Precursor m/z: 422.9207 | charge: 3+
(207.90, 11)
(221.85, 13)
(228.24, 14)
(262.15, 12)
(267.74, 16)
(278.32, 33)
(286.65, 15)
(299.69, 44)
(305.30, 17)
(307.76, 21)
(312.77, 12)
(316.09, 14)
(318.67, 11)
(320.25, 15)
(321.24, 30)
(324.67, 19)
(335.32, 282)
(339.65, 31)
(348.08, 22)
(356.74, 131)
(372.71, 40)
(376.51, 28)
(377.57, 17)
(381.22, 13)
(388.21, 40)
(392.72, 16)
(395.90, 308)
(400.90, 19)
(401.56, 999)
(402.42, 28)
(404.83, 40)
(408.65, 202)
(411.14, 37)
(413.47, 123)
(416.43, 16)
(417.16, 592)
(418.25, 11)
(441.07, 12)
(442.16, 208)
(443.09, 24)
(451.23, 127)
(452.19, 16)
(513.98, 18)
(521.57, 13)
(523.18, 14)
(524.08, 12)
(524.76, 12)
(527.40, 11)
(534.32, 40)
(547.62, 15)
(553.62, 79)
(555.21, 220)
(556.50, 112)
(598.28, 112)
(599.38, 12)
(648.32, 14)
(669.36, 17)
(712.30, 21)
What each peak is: 299.69 = b2²⁺, 335.32 = y6²⁺, 413.47 = y7²⁺, 417.16 = p-H2O³⁺, 442.16 = b1, 443.09 = b1 13C, 555.21 = y5-NH3, 598.28 = b2, 599.38 = b2 13C
Likeliest peptide: [TMTpro]-HRPGRPSR
Reliability: 90%
Not ruled out: nothing close
Precursor mass error: +1.0 ppm
Matched intensity: 37%
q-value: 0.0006
Protein match: Ariadne RBR E3 ubiquitin protein ligase 2 (Arih2, A0A0A6YW24)

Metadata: Source species: Mus musculus. Recorded for this sample: strain: E14 embryonic stem cells, DPY30-mAID; material: cells; extract: immunoprecipitate; mixed conditions: vehicle (DMSO) 0 h and auxin 8 h; anti-RNA polymerase II and IgG control pull-downs. The digesting enzyme was trypsin. The peptide ions were fragmented by CID; the mass spectrometer was Orbitrap Fusion Lumos. Fragment tolerance: 0.5 m/z.